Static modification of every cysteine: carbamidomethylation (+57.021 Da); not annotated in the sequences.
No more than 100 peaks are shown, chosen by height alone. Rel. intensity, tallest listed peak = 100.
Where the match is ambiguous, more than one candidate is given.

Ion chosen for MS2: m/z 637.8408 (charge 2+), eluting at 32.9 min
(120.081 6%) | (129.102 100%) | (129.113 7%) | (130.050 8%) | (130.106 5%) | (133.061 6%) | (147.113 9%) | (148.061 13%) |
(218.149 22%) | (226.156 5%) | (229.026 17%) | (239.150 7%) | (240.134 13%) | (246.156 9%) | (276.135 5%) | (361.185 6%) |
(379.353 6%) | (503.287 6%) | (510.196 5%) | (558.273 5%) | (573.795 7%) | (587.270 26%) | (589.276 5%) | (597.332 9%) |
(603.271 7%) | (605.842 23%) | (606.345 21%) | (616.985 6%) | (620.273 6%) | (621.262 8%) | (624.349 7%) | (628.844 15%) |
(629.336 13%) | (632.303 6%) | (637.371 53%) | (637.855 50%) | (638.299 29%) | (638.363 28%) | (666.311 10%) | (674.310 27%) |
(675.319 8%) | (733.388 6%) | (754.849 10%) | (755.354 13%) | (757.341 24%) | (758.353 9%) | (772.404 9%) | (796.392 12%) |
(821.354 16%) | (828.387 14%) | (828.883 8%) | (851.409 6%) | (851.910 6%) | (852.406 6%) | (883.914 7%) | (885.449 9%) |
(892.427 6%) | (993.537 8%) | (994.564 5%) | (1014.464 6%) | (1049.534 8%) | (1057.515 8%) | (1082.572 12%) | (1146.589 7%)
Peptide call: KPNTAM[+15.9949]LLGDAK
Estimated probability: 0.90
Monoisotopic mass: 1273.6700 Da
Explained intensity: 31%
Protein match: NAD(P) transhydrogenase, mitochondrial (NNT, Q13423)
Organism: Homo sapiens
Neutral mass: 1273.667 Da
Order taken from the database: N3-L7, L8-D10
Ion assignments:
| m/z | ion |
|---|---|
| 147.113 | y1 |
| 218.149 | y2 |
| 503.287 | y5 |
| 1049.534 | y10 |
| 1146.589 | y11 |
| 573.795 | y11(2+) |
| 226.156 | b2 |
| 772.404 | b7 |
| 129.102 | y1-18 |
| 993.537 | b10-64 |
| 605.842 | p-64(2+) |
| 628.844 | p-18(2+) |
| 629.336 | p-17(2+) |
| 130.106 | y1-18 13C |
| 606.345 | p-64(2+) 13C |

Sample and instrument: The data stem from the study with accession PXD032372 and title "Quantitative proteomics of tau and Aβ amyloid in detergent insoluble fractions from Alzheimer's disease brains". Organism(s): Homo sapiens. Sample conditions: material: frontal cortex; clinical group: Alzheimer's disease. Proteins were proteolysed with Lys-N. Fragment spectra were generated by HCD and measured on Orbitrap Eclipse.